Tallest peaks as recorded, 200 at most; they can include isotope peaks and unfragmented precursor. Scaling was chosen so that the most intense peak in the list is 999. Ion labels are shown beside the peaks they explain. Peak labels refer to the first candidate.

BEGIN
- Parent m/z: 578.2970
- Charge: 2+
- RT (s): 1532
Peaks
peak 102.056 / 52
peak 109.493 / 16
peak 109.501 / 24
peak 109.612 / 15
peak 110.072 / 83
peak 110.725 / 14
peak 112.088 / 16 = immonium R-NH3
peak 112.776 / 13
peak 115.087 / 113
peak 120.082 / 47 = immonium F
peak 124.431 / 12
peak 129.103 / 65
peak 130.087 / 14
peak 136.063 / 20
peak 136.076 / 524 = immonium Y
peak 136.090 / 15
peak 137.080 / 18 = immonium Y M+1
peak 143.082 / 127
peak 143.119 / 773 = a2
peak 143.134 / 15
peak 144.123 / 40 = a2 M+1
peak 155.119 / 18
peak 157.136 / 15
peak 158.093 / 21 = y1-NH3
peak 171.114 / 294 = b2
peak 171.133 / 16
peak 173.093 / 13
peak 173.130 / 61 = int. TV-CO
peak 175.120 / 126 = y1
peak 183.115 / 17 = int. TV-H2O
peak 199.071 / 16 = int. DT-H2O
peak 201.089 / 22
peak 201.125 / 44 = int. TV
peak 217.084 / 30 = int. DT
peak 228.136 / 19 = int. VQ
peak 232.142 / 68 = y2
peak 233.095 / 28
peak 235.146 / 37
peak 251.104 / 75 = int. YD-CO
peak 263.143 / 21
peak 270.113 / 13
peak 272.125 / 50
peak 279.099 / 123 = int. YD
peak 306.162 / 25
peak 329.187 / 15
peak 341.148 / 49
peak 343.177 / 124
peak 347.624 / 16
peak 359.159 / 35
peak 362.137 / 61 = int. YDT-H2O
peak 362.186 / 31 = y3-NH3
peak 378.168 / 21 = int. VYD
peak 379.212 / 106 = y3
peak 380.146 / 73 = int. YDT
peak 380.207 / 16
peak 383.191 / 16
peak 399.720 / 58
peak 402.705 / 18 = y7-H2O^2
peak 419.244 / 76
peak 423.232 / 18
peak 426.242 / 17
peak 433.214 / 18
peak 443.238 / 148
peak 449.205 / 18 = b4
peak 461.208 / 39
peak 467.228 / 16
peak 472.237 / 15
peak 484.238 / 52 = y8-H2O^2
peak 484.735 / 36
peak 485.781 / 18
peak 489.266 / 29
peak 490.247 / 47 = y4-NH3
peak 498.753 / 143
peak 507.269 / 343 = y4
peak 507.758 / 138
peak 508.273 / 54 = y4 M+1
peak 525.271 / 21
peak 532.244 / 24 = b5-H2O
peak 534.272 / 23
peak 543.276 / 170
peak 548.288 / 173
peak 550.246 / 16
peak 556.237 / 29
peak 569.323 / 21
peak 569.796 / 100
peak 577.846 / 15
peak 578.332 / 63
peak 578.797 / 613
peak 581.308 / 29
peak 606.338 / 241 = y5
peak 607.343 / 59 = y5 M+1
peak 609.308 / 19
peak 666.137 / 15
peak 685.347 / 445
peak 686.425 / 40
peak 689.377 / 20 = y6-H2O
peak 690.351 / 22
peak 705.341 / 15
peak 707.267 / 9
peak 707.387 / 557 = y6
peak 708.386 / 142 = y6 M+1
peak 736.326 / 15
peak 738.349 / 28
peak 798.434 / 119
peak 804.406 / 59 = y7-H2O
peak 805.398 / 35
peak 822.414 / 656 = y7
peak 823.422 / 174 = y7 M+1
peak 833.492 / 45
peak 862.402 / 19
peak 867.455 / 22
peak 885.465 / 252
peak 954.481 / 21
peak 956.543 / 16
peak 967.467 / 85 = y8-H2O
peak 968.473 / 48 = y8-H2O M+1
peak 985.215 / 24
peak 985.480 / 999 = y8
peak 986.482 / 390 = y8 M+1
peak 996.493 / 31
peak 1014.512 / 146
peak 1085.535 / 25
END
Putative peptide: AVYDTVQFGR
Assignment confidence: 0.99
Mods: none; Mass error: +6.4 ppm; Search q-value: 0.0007; Protein match: Polyamine aminopropyltransferase (speE, A0A1M6L4E5); Residues the ladder does not order: A1-V2

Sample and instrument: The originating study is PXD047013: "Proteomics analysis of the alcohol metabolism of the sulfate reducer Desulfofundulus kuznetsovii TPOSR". Taxonomy: Desulfofundulus sp. TPOSR. Conditions of this sample: strain: TPOSR (DSM 110707); genome: GCF_011393055.1; material: cells; treatment: lactate (20 mM) as electron donor; time: mid-exponential phase. Proteolytic enzyme: trypsin. Spectra from Orbitrap Exploris 480, fragmentation method HCD.